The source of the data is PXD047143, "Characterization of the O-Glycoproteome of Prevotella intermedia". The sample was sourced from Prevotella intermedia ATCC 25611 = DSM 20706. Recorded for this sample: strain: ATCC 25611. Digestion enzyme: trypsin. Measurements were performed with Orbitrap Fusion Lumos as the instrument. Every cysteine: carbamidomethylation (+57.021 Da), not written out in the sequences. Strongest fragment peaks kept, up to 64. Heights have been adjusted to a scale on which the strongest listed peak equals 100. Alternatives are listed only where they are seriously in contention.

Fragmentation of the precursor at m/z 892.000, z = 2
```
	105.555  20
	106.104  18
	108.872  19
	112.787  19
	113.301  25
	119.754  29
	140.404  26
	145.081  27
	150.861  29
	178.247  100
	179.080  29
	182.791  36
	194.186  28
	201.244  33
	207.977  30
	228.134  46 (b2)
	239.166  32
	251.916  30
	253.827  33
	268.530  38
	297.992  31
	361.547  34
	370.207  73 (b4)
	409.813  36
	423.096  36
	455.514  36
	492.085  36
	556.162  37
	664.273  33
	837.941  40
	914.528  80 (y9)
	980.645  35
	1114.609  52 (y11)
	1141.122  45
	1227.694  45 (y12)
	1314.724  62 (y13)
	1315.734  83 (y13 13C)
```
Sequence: NLAAVSIEAPESVVAGKK
ID confidence: good, 90%
Modified residues: none | Chemical formula: C78H135N21O26 | Intensity explained: 31% | Cleavages seen: 6 of 17 | Measured neutral mass: 1781.985 Da | Order taken from the database: N1-L2, E8-A9, P10-K18